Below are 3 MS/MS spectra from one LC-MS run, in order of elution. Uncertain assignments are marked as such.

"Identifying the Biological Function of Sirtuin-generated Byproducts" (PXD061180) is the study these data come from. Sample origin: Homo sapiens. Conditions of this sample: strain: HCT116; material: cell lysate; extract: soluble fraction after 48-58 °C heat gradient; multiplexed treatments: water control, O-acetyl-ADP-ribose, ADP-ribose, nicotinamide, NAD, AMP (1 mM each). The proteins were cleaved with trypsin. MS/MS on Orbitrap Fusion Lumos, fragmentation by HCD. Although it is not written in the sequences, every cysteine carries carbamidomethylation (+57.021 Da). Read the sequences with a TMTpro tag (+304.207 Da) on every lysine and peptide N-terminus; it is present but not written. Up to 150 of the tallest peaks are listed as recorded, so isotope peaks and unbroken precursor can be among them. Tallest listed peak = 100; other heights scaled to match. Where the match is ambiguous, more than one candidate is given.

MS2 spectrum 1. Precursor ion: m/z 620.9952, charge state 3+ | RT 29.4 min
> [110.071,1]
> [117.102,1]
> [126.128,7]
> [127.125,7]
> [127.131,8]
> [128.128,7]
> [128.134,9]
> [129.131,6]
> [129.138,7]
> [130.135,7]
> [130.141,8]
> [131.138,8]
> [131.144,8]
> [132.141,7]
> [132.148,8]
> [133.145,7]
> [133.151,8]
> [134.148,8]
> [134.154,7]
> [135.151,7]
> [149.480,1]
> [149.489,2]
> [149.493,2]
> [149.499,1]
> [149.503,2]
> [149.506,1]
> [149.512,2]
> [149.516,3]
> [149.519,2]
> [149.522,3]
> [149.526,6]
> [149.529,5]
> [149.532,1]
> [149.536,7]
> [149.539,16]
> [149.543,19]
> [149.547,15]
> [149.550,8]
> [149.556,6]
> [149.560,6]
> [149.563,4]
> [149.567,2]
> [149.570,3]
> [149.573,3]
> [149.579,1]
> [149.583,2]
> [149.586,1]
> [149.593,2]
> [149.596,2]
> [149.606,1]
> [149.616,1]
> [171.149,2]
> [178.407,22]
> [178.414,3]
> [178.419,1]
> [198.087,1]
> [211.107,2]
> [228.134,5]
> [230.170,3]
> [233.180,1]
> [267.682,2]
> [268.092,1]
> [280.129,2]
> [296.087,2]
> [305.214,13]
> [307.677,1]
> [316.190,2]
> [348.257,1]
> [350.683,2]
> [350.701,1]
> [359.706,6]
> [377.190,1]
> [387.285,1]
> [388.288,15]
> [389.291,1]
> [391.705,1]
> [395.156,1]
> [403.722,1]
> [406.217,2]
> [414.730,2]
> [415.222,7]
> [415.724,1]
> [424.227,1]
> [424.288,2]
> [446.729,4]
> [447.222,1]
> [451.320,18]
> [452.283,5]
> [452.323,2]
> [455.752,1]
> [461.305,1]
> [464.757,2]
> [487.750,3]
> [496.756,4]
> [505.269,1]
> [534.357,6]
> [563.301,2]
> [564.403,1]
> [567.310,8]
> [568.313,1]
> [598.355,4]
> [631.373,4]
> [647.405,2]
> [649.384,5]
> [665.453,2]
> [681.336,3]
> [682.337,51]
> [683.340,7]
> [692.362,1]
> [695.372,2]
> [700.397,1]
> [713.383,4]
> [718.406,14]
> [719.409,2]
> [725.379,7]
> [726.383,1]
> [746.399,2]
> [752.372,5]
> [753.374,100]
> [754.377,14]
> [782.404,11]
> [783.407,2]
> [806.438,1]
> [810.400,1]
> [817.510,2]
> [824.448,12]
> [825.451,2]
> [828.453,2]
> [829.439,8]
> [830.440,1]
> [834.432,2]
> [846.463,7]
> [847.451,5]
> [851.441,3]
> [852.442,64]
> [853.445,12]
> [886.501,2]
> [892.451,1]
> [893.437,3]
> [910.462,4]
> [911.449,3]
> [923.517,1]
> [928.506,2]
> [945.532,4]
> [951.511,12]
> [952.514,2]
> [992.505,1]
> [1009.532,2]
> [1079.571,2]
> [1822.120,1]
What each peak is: 451.320 (y(1)); 598.355 (y(2)); 713.383 (y(3)); 782.404 (y(4)); 391.705 (y(4)^2); 910.462 (y(5)); 1009.532 (y(6)); 505.269 (y(6)^2); 452.283 (b(1)); 567.310 (b(2)); 682.337 (b(3)); 753.374 (b(4)); 852.442 (b(5)); 951.511 (b(6)); 1079.571 (b(7)); 534.357 (y(2)-64); 649.384 (y(3)-64); 695.372 (y(3)-18); 718.406 (y(4)-64); 359.706 (y(4)-64^2); 846.463 (y(5)-64); 892.451 (y(5)-18); 893.437 (y(5)-17); 446.729 (y(5)-18^2); 447.222 (y(5)-17^2); 945.532 (y(6)-64); 992.505 (y(6)-17); 496.756 (y(6)-17^2); 834.432 (b(5)-18); 424.288 (a(1)); 725.379 (a(4)); 824.448 (a(5)); 923.517 (a(6)); 198.087 (int(QS[-18.0106])); 228.134 (int(VQ)); 305.214 (intact tag); 126.128 (tag reporter); 127.125 (tag reporter); 127.131 (tag reporter); 128.128 (tag reporter); 128.134 (tag reporter); 129.131 (tag reporter); 129.138 (tag reporter); 130.135 (tag reporter); 130.141 (tag reporter); 131.138 (tag reporter); 131.144 (tag reporter); 132.141 (tag reporter); 132.148 (tag reporter); 133.145 (tag reporter); 133.151 (tag reporter); 134.148 (tag reporter); 134.154 (tag reporter); 135.151 (tag reporter); 452.323 (y(1) isotope); 568.313 (b(2) isotope); 683.340 (b(3) isotope); 719.409 (y(4)-64 isotope); 726.383 (a(4) isotope); 754.377 (b(4) isotope); 783.407 (y(4) isotope); 825.451 (a(5) isotope); 853.445 (b(5) isotope); 952.514 (b(6) isotope)
Rank 1: FDDAVVQS[-18.0106]DM[+15.9949]K
ID confidence: 80%
Next best: FDDAVVQSD[-18.0106]M[+15.9949]K 10%
These differ only in where the modification sits.
Taxon: Homo sapiens

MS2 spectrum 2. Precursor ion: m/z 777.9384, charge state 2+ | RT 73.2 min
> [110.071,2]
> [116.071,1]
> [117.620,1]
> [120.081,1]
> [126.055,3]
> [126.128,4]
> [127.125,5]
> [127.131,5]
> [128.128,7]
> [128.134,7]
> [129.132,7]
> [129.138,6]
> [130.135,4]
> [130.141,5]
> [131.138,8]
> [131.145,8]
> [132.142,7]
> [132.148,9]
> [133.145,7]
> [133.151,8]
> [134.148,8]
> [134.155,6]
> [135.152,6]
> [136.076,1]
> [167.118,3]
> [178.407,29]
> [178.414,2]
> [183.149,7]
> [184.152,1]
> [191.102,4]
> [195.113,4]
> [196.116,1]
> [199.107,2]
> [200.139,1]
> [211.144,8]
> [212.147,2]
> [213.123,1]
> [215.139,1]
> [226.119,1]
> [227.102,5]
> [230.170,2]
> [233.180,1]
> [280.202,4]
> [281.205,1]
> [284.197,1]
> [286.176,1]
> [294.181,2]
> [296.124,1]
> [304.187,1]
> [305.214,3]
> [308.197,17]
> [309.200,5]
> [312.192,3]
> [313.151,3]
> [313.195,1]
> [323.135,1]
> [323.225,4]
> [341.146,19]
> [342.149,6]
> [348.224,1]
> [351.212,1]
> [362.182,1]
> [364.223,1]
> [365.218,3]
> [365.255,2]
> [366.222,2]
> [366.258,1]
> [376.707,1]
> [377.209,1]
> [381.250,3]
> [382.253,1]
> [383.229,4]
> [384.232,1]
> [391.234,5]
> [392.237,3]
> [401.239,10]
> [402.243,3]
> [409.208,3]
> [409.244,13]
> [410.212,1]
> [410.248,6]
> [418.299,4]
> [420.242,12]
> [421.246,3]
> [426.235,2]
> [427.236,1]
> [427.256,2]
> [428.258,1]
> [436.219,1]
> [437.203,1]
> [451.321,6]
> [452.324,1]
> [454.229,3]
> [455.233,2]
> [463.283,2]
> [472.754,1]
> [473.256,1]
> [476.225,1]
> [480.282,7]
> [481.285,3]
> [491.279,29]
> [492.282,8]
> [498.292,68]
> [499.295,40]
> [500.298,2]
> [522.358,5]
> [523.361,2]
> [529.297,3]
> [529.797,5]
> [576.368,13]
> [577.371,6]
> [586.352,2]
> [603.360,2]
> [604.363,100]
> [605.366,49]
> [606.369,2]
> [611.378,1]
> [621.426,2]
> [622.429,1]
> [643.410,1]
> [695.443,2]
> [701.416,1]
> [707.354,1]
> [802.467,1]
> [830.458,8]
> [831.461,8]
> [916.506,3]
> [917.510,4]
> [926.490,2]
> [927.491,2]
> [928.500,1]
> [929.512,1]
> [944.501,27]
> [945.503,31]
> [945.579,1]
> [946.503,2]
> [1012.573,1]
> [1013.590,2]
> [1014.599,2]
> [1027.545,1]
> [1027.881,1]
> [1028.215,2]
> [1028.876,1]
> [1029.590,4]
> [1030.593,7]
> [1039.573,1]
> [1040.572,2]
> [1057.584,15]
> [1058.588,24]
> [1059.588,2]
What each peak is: 191.102 (y(2)); 304.187 (y(3)); 401.239 (y(4)); 498.292 (y(5)); 611.378 (y(6)); 420.242 (b(1)); 491.279 (b(2)); 604.363 (b(3)); 701.416 (b(4)); 830.458 (b(5)); 944.501 (b(6)); 1057.584 (b(7)); 286.176 (y(3)-18); 383.229 (y(4)-18); 480.282 (y(5)-18); 586.352 (b(3)-18); 926.490 (b(6)-18); 1039.573 (b(7)-18); 463.283 (a(2)); 576.368 (a(3)); 802.467 (a(5)); 916.506 (a(6)); 1029.590 (a(7)); 167.118 (int(PP-28)); 183.149 (int(IP-28)); 195.113 (int(PP)); 199.107 (int(PE-28)); 211.144 (int(IP)); 215.139 (int(LT)); 227.102 (int(PE)); 294.181 (int(PLT-18)); 308.197 (int(LPP)); 312.192 (int(PLT)); 323.135 (int(PEN-18)); 341.146 (int(PEN)); 409.244 (int(PPLT)); 454.229 (int(IPEN)); 305.214 (intact tag); 126.128 (tag reporter); 127.125 (tag reporter); 127.131 (tag reporter); 128.128 (tag reporter); 128.134 (tag reporter); 129.132 (tag reporter); 129.138 (tag reporter); 130.135 (tag reporter); 130.141 (tag reporter); 131.138 (tag reporter); 131.145 (tag reporter); 132.142 (tag reporter); 132.148 (tag reporter); 133.145 (tag reporter); 133.151 (tag reporter); 134.148 (tag reporter); 134.155 (tag reporter); 135.152 (tag reporter); 184.152 (int(IP-28) isotope); 196.116 (int(PP) isotope); 212.147 (int(IP) isotope); 309.200 (int(LPP) isotope); 313.195 (int(PLT) isotope); 342.149 (int(PEN) isotope); 384.232 (y(4)-18 isotope); 402.243 (y(4) isotope); 410.248 (int(PPLT) isotope); 421.246 (b(1) isotope); 455.233 (int(IPEN) isotope); 481.285 (y(5)-18 isotope); 492.282 (b(2) isotope); 499.295 (y(5) isotope); 500.298 (y(5) 2nd isotope); 577.371 (a(3) isotope); 605.366 (b(3) isotope); 606.369 (b(3) 2nd isotope); 831.461 (b(5) isotope); 927.491 (b(6)-18 isotope); 928.500 (b(6)-18 2nd isotope); 945.503 (b(6) isotope); 946.503 (b(6) 2nd isotope)
Rank 1: DAIPENLPPLTA
ID confidence: 99%
Taxon: Bos taurus

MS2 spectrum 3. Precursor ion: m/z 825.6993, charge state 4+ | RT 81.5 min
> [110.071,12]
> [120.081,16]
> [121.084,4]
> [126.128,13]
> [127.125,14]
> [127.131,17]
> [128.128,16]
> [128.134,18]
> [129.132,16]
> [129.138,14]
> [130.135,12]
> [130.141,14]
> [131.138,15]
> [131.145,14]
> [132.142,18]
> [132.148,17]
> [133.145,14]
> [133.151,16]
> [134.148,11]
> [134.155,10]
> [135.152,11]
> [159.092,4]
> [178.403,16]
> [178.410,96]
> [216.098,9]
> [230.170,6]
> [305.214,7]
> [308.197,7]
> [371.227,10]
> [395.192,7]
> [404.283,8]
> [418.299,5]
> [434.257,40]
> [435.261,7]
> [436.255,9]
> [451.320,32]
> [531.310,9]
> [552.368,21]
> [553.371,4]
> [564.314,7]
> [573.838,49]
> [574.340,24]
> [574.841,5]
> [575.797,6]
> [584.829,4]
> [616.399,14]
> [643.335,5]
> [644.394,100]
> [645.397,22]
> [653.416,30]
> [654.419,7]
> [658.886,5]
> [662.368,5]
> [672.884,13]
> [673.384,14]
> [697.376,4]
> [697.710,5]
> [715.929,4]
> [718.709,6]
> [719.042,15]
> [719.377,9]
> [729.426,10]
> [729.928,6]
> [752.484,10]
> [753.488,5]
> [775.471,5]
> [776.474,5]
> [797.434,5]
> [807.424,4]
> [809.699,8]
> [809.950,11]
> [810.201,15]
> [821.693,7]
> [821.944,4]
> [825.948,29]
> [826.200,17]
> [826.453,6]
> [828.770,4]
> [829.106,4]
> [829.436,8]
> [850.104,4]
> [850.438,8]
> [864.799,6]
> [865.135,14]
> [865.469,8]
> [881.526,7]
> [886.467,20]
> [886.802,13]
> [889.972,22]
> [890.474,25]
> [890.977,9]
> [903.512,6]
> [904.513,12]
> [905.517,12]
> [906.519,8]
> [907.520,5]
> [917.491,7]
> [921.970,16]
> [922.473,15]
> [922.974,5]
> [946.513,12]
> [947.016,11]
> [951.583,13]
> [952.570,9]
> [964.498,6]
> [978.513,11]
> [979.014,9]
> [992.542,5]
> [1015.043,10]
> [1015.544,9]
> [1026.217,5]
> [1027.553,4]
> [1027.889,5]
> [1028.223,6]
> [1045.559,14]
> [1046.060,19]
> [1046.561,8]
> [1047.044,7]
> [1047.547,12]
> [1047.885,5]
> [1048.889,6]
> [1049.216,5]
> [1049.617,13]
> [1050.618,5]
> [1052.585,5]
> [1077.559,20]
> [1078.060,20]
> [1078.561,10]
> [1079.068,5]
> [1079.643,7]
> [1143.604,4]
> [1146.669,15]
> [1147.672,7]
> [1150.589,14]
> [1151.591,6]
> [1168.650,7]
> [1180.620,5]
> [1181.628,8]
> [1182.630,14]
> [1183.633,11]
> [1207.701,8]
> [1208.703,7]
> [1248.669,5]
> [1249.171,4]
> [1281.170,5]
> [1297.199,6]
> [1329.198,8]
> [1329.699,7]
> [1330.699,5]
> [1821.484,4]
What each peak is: none
Rank 1: unassigned